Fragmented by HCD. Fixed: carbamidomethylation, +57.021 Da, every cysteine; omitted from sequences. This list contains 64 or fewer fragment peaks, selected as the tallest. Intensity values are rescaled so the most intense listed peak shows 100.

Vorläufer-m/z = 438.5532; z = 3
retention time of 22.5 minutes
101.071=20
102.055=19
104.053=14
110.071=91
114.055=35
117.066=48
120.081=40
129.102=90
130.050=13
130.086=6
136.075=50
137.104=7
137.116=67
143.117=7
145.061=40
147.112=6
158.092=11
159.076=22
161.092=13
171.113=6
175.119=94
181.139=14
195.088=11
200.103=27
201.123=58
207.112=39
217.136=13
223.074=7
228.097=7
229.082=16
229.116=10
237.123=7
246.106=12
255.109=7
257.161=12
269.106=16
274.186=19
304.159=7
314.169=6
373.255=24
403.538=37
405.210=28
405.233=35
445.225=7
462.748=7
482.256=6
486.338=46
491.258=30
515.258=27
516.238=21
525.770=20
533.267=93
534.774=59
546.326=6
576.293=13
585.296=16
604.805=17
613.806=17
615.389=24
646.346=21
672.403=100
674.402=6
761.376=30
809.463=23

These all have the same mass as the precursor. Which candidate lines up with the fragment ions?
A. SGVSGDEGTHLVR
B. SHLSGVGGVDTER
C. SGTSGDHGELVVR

(C)
Matched b and y ion counts: 5 for A, 5 for B and 15 for C.

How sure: 99%
Fragment matches:
102.06	E immonium
110.07	H immonium
117.07	a2
145.06	b2
158.09	y1-NH3
159.08	int. GT
175.12	y1
195.09	int. HG
228.10	b3-H2O
246.11	b3
257.16	y2-NH3
274.19	y2
373.26	y3
405.23	y7++
462.75	y8++
482.26	y9-H2O++
486.34	y4
491.26	y9++
525.77	y10-H2O++
534.77	y10++
576.29	y11-H2O++
585.30	y11++
604.81	y12-H2O++
613.81	y12++
615.39	y5
672.40	y6
809.46	y7